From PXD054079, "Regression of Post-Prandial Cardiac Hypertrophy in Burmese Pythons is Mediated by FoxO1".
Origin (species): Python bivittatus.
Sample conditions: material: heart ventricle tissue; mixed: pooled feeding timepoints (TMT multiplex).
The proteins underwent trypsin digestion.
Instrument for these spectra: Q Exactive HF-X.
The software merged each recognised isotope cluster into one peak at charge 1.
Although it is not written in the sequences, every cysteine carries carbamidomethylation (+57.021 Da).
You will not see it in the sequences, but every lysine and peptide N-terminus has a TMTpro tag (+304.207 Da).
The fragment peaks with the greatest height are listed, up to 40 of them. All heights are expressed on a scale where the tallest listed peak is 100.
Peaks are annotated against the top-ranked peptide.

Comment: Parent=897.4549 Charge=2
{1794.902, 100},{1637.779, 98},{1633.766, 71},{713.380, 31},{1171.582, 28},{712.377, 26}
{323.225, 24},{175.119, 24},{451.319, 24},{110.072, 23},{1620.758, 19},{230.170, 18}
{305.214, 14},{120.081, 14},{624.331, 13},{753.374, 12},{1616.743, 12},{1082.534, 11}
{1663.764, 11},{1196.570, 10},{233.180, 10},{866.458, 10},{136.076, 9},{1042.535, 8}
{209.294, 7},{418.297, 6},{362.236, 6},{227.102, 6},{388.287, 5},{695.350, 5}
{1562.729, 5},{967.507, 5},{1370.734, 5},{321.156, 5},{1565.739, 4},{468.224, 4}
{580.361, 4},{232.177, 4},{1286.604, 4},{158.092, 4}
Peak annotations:
120.081,immonium F
136.076,immonium Y
158.092,y1-NH3
175.119,y1
305.214,intact tag
321.156,y2-NH3
362.236,b1
468.224,y3-NH3
624.331,b3
695.350,y5-NH3
712.377,y5
753.374,b4
866.458,b5
967.507,b6
1082.534,b7
1196.570,b8
Possible peptides:
* GFDQ(+0.98)ITDNIFYR, probability 0.99
Monoisotopic mass: 1792.8957 Da; Precursor error: -0.2 ppm; Explained intensity: 24%; Cleavages seen: 8 of 11; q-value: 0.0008; Protein: Complex III subunit 9 (LOC103059758, A0A9F2WAN4); Location: 32-43; Neutral mass: 1792.895 Da; Residues the ladder does not order: F2-D3, I9-Y11